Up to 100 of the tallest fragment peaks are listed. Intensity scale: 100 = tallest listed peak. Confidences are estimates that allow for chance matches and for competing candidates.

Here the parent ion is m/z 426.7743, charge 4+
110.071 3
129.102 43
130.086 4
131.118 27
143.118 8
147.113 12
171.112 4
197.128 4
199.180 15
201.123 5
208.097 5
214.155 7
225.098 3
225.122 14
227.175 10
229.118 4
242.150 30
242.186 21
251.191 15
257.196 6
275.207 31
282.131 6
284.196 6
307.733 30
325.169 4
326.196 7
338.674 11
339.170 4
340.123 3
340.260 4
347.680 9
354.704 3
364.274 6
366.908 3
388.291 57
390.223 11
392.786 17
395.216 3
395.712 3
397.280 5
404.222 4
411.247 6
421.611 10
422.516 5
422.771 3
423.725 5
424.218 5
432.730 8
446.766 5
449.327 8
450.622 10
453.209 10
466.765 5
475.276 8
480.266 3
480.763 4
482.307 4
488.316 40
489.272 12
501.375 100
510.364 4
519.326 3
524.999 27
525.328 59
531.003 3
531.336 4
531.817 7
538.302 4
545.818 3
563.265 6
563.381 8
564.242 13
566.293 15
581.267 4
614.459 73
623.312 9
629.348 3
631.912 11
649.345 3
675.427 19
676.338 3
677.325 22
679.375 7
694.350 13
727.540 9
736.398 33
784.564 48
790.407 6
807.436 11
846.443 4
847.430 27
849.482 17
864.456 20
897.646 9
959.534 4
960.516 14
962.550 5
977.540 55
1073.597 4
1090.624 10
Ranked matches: {"LQLSHDLLGILLLKK": 0.99}
Modified residues: none; Bond coverage: 14 of 14; Observed mass: 1703.068 Da; Residues the ladder does not order: none
Annotated peaks: 147.11 (y1 +K); 275.21 (y2 +K); 388.29 (y3 +L); 501.38 (y4 +L); 251.19 (y4²⁺); 614.46 (y5 +L); 307.73 (y5²⁺); 727.54 (y6 +I); 364.27 (y6²⁺); 784.56 (y7 +G); 392.79 (y7²⁺); 897.65 (y8 +L); 449.33 (y8²⁺); 563.38 (y10²⁺ +DL); 631.91 (y11²⁺ +H); 421.61 (y11³⁺); 675.43 (y12²⁺ +S); 450.62 (y12³⁺); 488.32 (y13³⁺ +L); 531.00 (y14³⁺ +Q); 242.15 (b2 +LQ); 694.35 (b6); 347.68 (b6²⁺); 807.44 (b7 +L); 404.22 (b7²⁺); 977.54 (b9 +LG); 489.27 (b9²⁺); 1090.62 (b10 +I); 545.82 (b10²⁺); 129.10 (y1-H2O); 130.09 (y1-NH3); 257.20 (y2-H2O); 225.12 (b2-NH3); 676.34 (b6-H2O); 677.33 (b6-NH3); 338.67 (b6-H2O²⁺); 790.41 (b7-NH3); 395.22 (b7-H2O²⁺); 395.71 (b7-NH3²⁺); 959.53 (b9-H2O); 960.52 (b9-NH3); 480.27 (b9-H2O²⁺); 480.76 (b9-NH3²⁺); 1073.60 (b10-NH3); 214.16 (a2); 422.52 (parent-NH3⁴⁺); 143.12 (LG-CO internal); 171.11 (LG internal); 199.18 (LL-CO internal); 201.12 (LS internal); 225.10 (SH internal); 227.18 (LL internal); 229.12 (DL internal); 242.19 (LK internal); 284.20 (LLG internal); 340.12 (SHD internal); 340.26 (ILL internal); 397.28 (LLGI internal); 453.21 (LSHD internal); 110.07 (H immonium); 531.34 (y14³⁺ iso1)

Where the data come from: Recorded for this sample: run type: standard. The data were collected using HCD fragmentation. Source: synthetic peptides.